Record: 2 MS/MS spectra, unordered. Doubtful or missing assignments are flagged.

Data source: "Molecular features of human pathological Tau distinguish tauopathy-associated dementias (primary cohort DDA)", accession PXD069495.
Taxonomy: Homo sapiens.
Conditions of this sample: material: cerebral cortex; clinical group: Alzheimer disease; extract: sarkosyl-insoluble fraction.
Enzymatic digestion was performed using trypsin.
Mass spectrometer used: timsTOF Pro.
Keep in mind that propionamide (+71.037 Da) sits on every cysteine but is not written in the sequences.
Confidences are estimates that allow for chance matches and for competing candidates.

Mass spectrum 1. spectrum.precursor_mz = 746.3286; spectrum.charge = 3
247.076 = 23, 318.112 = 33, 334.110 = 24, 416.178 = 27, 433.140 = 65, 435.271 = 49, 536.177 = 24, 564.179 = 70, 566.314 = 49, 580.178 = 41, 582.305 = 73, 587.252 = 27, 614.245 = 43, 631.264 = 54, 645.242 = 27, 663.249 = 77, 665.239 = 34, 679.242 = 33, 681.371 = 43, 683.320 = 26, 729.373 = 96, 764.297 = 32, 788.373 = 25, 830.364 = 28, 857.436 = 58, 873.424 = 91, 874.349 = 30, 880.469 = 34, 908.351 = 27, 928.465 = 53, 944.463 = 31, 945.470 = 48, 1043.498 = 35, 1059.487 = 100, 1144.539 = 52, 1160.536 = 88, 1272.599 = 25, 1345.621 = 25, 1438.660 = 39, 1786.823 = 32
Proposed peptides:
  DMGEM[Oxidation]VTQGQTDAQYMFLR - more likely than not, 65%
  DMGEMVTQGQTDAQYM[Oxidation]FLR - less likely, 30%
Assignments, assuming the first: 435.271 (y3 +FLR); 566.314 (y4 +M); 729.373 (y5 +Y); 857.436 (y6 +Q); 928.465 (y7 +A); 1043.498 (y8 +D); 1144.539 (y9 +T); 1272.599 (y10 +Q); 247.076 (b2 +DM); 433.140 (b4 +GE); 580.178 (b5 +M[Oxidation]); 679.242 (b6 +V); 908.351 (b8 +TQ); 1786.823 (y15-H2O); 318.112 (MGE internal); 416.178 (QTDA internal)

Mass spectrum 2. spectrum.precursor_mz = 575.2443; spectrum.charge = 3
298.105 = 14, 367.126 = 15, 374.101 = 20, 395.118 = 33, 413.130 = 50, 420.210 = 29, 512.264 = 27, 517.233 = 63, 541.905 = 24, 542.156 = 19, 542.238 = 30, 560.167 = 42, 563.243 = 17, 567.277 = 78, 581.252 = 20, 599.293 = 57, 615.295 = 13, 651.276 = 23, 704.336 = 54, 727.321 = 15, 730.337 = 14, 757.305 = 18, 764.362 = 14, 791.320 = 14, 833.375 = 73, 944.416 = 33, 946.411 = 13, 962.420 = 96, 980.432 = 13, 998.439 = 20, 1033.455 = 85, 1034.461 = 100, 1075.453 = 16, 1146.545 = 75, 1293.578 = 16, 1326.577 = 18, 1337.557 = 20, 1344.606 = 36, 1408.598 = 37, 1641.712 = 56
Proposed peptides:
  EGEDM[Oxidation]IAEEHFGSEK - almost certain, 99%
Modifications: oxidation on M5; Molecular formula: C71H106N18O30S; Calculated mass: 1722.7043 Da; Mass error: +3.9 ppm
Assignments: 420.210 (y4); 567.277 (y5 +F); 704.336 (y6 +H); 833.375 (y7 +E); 962.420 (y8 +E); 1033.455 (y9 +A); 517.233 (y9++); 1146.545 (y10 +I); 1293.578 (y11 +M[Oxidation]); 1408.598 (y12 +D); 944.416 (y8-H2O); 1344.606 (y12-CH4SO); 298.105 (b3-H2O); 413.130 (b4-H2O); 560.167 (b5-H2O); 1034.461 (y9 13C)